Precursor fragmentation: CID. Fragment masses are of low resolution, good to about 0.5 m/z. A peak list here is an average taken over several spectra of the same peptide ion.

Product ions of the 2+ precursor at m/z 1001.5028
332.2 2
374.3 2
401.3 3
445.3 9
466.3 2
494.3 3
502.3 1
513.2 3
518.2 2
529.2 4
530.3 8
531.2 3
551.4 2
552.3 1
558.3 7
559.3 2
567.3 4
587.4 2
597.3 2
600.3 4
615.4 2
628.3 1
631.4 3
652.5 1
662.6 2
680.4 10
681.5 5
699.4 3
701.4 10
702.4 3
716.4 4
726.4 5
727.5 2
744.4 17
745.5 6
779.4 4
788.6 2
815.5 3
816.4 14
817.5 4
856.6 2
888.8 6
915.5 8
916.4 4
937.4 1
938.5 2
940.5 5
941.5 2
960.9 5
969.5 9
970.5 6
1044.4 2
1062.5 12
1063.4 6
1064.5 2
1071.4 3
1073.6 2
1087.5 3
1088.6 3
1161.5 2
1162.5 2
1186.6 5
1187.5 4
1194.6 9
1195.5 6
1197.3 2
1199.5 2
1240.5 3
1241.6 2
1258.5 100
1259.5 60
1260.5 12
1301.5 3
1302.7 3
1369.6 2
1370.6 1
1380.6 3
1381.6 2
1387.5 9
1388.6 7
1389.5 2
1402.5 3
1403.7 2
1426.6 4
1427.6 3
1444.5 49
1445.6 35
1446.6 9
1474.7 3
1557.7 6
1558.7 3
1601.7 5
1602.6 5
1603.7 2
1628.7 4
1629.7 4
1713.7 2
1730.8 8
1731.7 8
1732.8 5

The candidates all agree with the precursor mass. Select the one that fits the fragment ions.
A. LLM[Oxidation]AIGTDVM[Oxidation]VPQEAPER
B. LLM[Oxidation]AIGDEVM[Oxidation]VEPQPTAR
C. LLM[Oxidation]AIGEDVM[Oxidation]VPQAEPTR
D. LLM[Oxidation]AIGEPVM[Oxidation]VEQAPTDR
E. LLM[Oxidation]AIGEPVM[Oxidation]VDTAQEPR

Selected: E, LLM[Oxidation]AIGEPVM[Oxidation]VDTAQEPR. In terms of matched b and y ions, the counts are 13 for A, 12 for B, 17 for C, 20 for D and 27 for E.

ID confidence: high, 99%
What each peak is: y3 at 401.3, y4 at 529.2, y5 at 600.3, y6 at 701.4, y7 at 816.4, y8 at 915.5, y9 at 1062.5, y10 at 1161.5, y11 at 1258.5, y12 at 1387.5, y13 at 1444.5, y14 at 1557.7, y14²⁺ at 779.4, y15 at 1628.7, b3 at 374.3, b4 at 445.3, b5 at 558.3, b6 at 615.4, b7 at 744.4, b9 at 940.5, b10 at 1087.5, b11 at 1186.6, b15 at 1601.7, b16 at 1730.8, y12-H2O at 1369.6, y13-H2O at 1426.6, b6-H2O at 597.3, b7-H2O at 726.4, a5 at 530.3, a7 at 716.4, b5 13C at 559.3, y6 13C at 702.4, b7-H2O 13C at 727.5, b7 13C at 745.5, y7 13C at 817.5, y8 13C at 916.4, b9 13C at 941.5, y9 13C at 1063.4, b11 13C at 1187.5, y11 13C at 1259.5, y12 13C at 1388.6, y13 13C at 1445.6, y14 13C at 1558.7, b15 13C at 1602.6, y15 13C at 1629.7, b16 13C at 1731.7